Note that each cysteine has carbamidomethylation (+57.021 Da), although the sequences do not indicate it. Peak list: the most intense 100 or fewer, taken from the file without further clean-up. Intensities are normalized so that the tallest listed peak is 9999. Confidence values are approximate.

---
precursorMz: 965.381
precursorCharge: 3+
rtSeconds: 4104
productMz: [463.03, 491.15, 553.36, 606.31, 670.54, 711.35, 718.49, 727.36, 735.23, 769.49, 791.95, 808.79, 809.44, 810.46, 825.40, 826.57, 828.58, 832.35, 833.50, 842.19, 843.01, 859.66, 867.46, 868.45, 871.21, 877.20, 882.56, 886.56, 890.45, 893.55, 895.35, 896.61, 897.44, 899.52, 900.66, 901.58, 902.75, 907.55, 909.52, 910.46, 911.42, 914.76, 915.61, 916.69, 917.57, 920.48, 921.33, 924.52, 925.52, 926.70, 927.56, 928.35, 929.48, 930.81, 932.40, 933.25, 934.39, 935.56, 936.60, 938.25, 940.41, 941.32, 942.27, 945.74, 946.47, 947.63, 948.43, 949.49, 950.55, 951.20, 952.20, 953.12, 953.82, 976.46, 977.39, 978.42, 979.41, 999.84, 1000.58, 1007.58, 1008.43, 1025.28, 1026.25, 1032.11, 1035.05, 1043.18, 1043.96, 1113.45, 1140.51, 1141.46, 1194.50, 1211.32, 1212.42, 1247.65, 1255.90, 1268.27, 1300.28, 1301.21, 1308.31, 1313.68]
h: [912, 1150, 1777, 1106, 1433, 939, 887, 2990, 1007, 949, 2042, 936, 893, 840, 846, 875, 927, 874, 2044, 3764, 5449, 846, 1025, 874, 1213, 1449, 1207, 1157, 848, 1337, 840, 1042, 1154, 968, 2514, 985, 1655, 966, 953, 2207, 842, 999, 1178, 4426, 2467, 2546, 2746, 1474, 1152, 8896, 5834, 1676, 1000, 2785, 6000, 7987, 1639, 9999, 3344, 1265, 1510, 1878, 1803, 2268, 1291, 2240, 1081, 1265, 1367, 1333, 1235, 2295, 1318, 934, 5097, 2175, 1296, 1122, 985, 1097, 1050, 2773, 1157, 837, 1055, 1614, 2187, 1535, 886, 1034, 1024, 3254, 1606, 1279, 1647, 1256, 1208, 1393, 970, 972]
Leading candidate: AVNVS[Phospho]EESEWTENSFQGGQEDGGDDK (probable, 85%) or AVNVSEES[Phospho]EWTENSFQGGQEDGGDDK (outside chance, 10%)
The site of the modification is ambiguous.
Mods: phosphorylation on S5; Chemical formula: C115H169N32O54P; Matched intensity: 30%; Bond coverage: 13 of 25; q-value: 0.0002; Source protein: Protein phosphatase 1E (Ppm1e, Q80TL0); Location: 491-516; Taxon: Mus musculus
Assignments under the best match: {"491.15": "y5", "606.31": "y6", "670.54": "y13 2+", "711.35": "b7-H3PO4", "727.36": "y14 2+", "735.23": "y7", "791.95": "y15 2+", "842.19": "y16 2+", "895.35": "b15 2+", "910.46": "b16-H3PO4 2+", "920.48": "y9", "932.40": "precursor-H3PO4 3+", "935.56": "y17 2+", "977.39": "y10", "978.42": "y10 M+1", "999.84": "y18 2+", "1025.28": "b9", "1026.25": "b9 M+1", "1113.45": "b10-H3PO4", "1211.32": "b10", "1212.42": "b10 M+1", "1255.90": "y22 2+"}

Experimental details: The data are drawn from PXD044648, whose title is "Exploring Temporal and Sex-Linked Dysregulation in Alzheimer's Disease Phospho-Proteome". The sample is from Mus musculus. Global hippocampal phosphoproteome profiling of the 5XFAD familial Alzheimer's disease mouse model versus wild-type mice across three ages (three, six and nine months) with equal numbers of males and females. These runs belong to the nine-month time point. Recorded for this sample: material: hippocampus; time: 9 months of age; extract: TiO2-enriched phosphopeptides. Digest: trypsin. Note that the data were acquired on LTQ Orbitrap Elite with CID fragmentation. MS2 resolution: low (0.5 m/z tolerance).